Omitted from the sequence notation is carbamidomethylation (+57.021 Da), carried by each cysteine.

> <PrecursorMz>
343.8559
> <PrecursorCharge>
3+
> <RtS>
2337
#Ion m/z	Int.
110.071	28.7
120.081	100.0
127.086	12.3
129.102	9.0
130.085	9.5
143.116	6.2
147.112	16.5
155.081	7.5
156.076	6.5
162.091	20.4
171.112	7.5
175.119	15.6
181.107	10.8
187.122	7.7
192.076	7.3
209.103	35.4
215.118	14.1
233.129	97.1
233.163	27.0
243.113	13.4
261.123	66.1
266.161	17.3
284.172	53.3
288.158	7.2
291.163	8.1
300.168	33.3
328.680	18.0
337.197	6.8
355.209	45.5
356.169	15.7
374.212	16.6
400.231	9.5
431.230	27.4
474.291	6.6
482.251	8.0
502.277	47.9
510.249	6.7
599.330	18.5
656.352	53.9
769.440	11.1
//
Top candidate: [Acetyl]-AFLGPFAHK (confident, 99%)
Theoretical neutral mass: 1028.5444 Da
Protein match: Semaphorin-3B (SEMA3B, Q13214)
Location: 350-358
Measured neutral mass: 1028.546 Da
Residues whose order the peaks leave open: A1-F2
Peak assignments: imm(F) 120.081, a2 233.129, b2 261.123, y6 656.352, y2 284.172, y4 502.277, y3 355.209, internal AH 209.103, y5++ 300.168, imm(H) 110.071, b4 431.230, y5 599.330, y6++ 328.680, y2-H2O 266.161, y1 147.112, internal FAH 356.169, b2-H2O 243.113, internal GP-CO 127.086, y7 769.440, internal AH-CO 181.107, y1-NH3 130.085, y1-H2O 129.102, internal LG 171.112, internal GP 155.081, y3-H2O 337.197, internal LG-CO 143.116

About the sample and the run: The biological material was derived from Homo sapiens. Proteins were cut into peptides with trypsin. MS/MS fragmentation: HCD.